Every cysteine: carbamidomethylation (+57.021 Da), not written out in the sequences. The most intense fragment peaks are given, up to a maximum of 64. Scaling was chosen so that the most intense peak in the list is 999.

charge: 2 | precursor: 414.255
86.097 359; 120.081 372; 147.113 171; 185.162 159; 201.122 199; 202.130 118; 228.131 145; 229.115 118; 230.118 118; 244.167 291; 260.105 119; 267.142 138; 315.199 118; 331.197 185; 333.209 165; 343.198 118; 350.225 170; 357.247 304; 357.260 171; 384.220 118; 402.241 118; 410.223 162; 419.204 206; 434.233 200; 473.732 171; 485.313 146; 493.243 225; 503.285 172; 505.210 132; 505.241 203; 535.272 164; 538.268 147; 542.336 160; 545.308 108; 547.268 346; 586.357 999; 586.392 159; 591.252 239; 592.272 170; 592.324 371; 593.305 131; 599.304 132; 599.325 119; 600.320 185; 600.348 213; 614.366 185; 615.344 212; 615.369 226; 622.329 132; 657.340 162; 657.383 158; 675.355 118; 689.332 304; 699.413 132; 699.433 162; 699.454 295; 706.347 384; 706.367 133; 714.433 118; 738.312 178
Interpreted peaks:
- 147.113: y1
- 357.247: y3
- 485.313: y4
- 586.357: y5
- 699.433: y6
- 350.225: y6(2+)
- 343.198: b4
- 86.097: immonium L/I
Possible identities: {"GAITQPLK": "98%"}
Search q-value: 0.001; Protein: Zinc finger protein 532 (ZNF532, Q9HCE3); Residues: 1157-1164; Taxon: Homo sapiens; Measured neutral mass: 826.495 Da; Order not shown by the fragments: G1-A2, P6-L7

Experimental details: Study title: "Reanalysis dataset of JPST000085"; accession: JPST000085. Source species: Homo sapiens. Experimental condition: strain: 585A1 induced pluripotent stem cell line; material: cells. The digest was prepared with trypsin. Data were collected on TripleTOF 5600.